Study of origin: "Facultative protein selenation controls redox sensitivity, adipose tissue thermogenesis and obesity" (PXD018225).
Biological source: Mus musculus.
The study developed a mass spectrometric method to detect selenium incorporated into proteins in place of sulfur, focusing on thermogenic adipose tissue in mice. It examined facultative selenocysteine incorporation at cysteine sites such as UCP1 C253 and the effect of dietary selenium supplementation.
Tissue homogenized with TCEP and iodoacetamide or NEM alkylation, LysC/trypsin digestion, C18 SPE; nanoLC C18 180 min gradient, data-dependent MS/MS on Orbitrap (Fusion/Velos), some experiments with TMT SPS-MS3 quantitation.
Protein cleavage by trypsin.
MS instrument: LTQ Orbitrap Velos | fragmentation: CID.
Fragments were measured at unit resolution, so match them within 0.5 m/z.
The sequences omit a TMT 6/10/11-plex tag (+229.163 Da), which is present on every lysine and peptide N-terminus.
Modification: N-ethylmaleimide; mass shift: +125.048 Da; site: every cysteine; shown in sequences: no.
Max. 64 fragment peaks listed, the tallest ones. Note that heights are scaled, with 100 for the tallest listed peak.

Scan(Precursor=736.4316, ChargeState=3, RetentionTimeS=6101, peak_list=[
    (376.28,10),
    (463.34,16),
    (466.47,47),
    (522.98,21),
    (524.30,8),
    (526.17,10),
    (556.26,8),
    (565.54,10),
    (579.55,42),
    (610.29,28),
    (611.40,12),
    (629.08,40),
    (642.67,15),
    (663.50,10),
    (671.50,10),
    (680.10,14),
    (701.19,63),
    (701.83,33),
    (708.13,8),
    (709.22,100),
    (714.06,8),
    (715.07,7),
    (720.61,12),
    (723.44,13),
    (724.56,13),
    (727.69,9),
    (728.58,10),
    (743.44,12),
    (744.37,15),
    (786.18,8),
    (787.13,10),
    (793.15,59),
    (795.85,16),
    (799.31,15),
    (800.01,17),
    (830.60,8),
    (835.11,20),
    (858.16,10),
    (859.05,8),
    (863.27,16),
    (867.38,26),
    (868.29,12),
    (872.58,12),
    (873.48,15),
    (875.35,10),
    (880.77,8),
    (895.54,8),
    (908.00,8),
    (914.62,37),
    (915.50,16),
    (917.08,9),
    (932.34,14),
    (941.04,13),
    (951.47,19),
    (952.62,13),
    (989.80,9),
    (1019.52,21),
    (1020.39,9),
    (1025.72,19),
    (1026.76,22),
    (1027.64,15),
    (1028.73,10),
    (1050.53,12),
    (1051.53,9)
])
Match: DNKDLIVCLFSK
Confidence: firm
Molecular formula: C92[13C]12H170N19[15N]3O27S
Theoretical neutral mass: 2206.2640 Da
Mass error: +4.1 ppm
Explained intensity: 27%
Organism: Mus musculus
Order not shown by the fragments: K3-D4
Identified fragments: {"466.47": "b4++", "579.55": "b6++", "629.08": "b7++", "610.29": "y3+", "522.98": "b5++", "951.47": "y5+", "463.34": "y2+", "932.34": "y11++", "952.62": "y5+ M+1", "723.44": "y4+", "1050.53": "y6+", "611.40": "y3+ M+1", "376.28": "y1+", "875.35": "y10++", "1051.53": "y6+ M+1"}